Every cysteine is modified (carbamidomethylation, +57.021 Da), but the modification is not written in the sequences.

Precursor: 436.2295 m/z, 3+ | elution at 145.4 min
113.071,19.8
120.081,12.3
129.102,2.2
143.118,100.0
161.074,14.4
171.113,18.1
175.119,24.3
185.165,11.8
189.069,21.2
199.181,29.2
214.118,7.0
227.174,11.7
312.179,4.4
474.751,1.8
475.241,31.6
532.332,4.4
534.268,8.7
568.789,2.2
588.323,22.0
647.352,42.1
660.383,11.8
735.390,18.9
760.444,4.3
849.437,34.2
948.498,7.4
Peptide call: AVGMVNFIYHR, 0.99
Formula: C60H91N17O14S
Calculated monoisotopic mass: 1305.6652 Da
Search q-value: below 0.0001
Protein: Acetyltransferase (PP_5344, Q88C39)
Position in protein: 62-72
Organism: Pseudomonas putida
Matched peaks: 175.119 y1, 312.179 y2, 475.241 y3, 588.323 y4, 735.390 y5, 849.437 y6, 948.498 y7, 474.751 y7++, 568.789 y9++, 171.113 b2, 143.118 a2, 161.074 int. GM-CO, 189.069 int. GM, 214.118 int. VN, 120.081 F immonium

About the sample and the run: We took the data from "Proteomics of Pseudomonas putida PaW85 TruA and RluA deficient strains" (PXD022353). The sample comes from Pseudomonas putida KT2440. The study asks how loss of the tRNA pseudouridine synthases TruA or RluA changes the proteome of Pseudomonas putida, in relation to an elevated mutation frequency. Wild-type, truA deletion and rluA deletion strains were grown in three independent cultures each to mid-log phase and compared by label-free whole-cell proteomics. Experimental condition: strain: PaW85 (KT2440 isogenic); material: whole cells; genotype: rluA deletion; medium: M9 glucose + casamino acids; time: mid-log phase. Peptides were produced with trypsin as the protease. Acquisition was done on LTQ Orbitrap XL.